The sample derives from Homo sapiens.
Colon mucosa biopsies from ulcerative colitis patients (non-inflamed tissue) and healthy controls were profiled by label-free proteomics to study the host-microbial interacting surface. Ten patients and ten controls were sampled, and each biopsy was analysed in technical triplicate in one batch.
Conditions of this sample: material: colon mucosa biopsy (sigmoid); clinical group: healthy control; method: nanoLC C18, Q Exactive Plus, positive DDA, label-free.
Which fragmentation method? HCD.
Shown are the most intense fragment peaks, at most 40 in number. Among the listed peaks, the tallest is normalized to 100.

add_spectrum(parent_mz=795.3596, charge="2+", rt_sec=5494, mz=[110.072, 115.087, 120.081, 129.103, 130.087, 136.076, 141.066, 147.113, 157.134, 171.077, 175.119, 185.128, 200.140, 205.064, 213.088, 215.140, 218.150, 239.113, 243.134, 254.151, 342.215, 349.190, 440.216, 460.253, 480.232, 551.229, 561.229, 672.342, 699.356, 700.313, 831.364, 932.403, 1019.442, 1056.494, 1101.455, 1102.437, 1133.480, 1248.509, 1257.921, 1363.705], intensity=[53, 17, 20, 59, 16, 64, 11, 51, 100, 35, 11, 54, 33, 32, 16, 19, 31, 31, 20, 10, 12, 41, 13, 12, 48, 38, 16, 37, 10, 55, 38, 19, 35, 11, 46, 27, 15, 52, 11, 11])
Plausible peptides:
1. ALR(cit)DNSTMGYMMAK, probability 99%
Calculated monoisotopic mass: 1588.7048 Da; Error: -0.1 ppm; Matched intensity: 60%; Bond coverage: 11 of 13; Order not shown by the fragments: A1-L2, G9-Y10
Fragment annotation:
y1-H2O	129.103
y1-NH3	130.087
imm. Y	136.076
y1	147.113
a2	157.134
b2	185.128
y2-H2O	200.140
y2	218.150
b3	342.215
y3	349.190
b4-NH3	440.216
y4	480.232
y6	700.313
y7	831.364
y8	932.403
y9	1019.442
y10	1133.480
y11	1248.509